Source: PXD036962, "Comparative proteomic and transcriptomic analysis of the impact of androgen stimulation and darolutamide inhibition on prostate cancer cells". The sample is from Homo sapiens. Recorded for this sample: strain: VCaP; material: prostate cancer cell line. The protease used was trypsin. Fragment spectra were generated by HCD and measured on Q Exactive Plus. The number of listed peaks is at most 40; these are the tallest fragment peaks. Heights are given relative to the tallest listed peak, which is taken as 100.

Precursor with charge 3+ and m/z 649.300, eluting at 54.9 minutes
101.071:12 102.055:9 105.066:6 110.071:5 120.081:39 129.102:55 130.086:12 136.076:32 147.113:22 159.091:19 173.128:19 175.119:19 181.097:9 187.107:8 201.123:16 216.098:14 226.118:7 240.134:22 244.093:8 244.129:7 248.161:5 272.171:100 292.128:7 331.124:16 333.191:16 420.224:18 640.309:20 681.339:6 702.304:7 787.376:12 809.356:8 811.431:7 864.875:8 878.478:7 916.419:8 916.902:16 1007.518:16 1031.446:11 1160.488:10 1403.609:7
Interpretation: ISQDVDKEDEFGYSWK (99%)
Modifications: none; Formula: C87H124N20O31; Matched intensity: 65%; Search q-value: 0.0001; Protein match: Multiple PDZ domain protein (MPDZ, O75970); Position in protein: 1320-1335; Precursor neutral mass: 1944.878 Da; Order not fixed by the main ion series: D4-V5, D6-K7, G12-Y13
Assignments:
101.071 12 immonium Q
102.055 9 immonium E
105.066 6 unassigned
110.071 5 unassigned
120.081 39 immonium F
129.102 55 y1-H2O
130.086 12 y1-NH3
136.076 32 immonium Y
147.113 22 y1
159.091 19 immonium W
173.128 19 a2
175.119 19 unassigned
181.097 9 unassigned
187.107 8 unassigned
201.123 16 b2
216.098 14 int. SQ
226.118 7 unassigned
240.134 22 unassigned
244.093 8 int. QD
244.129 7 int. DK
248.161 5 unassigned
272.171 100 unassigned
292.128 7 unassigned
331.124 16 int. SQD
333.191 16 y2
420.224 18 y3
640.309 20 y5
681.339 6 unassigned
702.304 7 y11(2+)
787.376 12 y6
809.356 8 y13(2+)
811.431 7 unassigned
864.875 8 y14-NH3(2+)
878.478 7 unassigned
916.419 8 y7
916.902 16 y15(2+)
1007.518 16 unassigned
1031.446 11 y8
1160.488 10 y9
1403.609 7 y11